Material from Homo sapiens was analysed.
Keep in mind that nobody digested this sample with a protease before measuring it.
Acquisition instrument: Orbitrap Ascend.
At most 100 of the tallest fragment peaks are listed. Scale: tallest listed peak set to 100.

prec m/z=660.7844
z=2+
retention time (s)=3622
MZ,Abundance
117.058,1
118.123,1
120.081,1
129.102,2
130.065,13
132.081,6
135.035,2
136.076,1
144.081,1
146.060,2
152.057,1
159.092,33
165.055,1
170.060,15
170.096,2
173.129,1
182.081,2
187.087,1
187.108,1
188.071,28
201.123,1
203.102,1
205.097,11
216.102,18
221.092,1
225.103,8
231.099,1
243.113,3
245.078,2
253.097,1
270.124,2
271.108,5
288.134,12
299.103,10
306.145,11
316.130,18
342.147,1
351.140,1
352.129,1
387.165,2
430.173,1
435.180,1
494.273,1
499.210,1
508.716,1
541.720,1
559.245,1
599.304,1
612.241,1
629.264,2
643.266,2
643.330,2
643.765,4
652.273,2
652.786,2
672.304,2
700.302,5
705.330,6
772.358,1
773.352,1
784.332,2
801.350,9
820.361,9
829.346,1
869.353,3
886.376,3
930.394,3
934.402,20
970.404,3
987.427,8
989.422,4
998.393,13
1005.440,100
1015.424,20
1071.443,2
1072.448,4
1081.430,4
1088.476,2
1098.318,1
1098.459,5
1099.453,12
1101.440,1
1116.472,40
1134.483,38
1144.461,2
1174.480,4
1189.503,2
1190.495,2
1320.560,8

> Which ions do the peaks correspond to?
205.097 = y1, 306.145 = y2, 705.330 = y5, 820.361 = y6, 934.402 = y7, 1005.440 = y8, 1134.483 = y9, 316.130 = b2, 387.165 = b3, 886.376 = b7, 1015.424 = b8, 1116.472 = b9, 187.087 = y1-H2O, 987.427 = y8-H2O, 869.353 = b7-NH3, 998.393 = b8-NH3, 499.210 = b8-H2O++, 1098.459 = b9-H2O, 1099.453 = b9-NH3, 288.134 = a2, 1088.476 = a9, 652.273 = p-NH3++, 1320.560 = p, 203.102 = internal ET-CO, 231.099 = internal ET, 159.092 = immonium W

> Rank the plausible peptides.
WEANDRNETW, 99%

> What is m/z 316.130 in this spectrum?
m/z 316.130 represents b2, namely the first 2 residues (WE), charge 1+.